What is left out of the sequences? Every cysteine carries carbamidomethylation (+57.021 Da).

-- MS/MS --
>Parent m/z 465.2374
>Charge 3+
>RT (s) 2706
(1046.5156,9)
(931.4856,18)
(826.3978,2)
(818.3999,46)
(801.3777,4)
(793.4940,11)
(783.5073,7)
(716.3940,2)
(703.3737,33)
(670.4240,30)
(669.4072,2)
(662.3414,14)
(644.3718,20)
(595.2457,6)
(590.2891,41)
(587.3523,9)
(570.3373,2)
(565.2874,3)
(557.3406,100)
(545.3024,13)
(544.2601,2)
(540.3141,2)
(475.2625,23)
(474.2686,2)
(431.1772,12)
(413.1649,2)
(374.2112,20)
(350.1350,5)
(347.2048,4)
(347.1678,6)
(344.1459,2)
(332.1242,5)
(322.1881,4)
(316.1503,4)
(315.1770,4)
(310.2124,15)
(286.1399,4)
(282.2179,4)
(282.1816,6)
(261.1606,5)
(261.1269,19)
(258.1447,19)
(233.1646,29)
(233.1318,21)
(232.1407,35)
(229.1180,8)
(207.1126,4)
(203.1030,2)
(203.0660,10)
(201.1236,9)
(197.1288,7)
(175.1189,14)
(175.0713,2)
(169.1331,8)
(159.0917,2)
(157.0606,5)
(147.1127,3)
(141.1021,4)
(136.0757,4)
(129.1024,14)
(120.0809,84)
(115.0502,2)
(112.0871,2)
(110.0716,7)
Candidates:
* LFSDLDIDKDGR (0.99)
Calculated mass: 1392.6885 Da | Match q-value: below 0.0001 | From protein: Mitochondrial carrier protein-related (G4VEN7) | Protein positions: 15-26 | Residues the ladder does not order: L1-F2
Marked peaks: 120.08 is imm. F, 818.40 is y7+, 590.29 is y5+, 232.14 is y2+, 703.37 is y6+, 233.16 is a2+, 475.26 is y4+, 931.49 is y8+, 175.12 is y1+, 431.18 is internal SDLD, 203.07 is internal SD, 201.12 is internal DL-CO, 1046.52 is y9+, 229.12 is internal DL, 347.17 is y3+, 332.12 is internal FSD-H2O, 350.14 is internal FSD, 261.16 is b2+, 801.38 is y7-NH3+, 316.15 is internal SDL, 344.15 is internal DLD, 112.09 is imm. R-NH3, 175.07 is internal SD-CO
Likely co-fragmented peptide: M(+15.99)LLPLATR (2+), giving 261.13 is b2+, 347.20 is y3+, 374.21 is b3+, 557.34 is y5+, 670.42 is y6+, 783.51 is y7+

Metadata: The biological source of the sample is Schistosoma mansoni. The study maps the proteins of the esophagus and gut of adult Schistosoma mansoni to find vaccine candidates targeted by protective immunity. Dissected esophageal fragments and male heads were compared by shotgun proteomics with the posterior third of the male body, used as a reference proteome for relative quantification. The enzyme used for digestion was trypsin.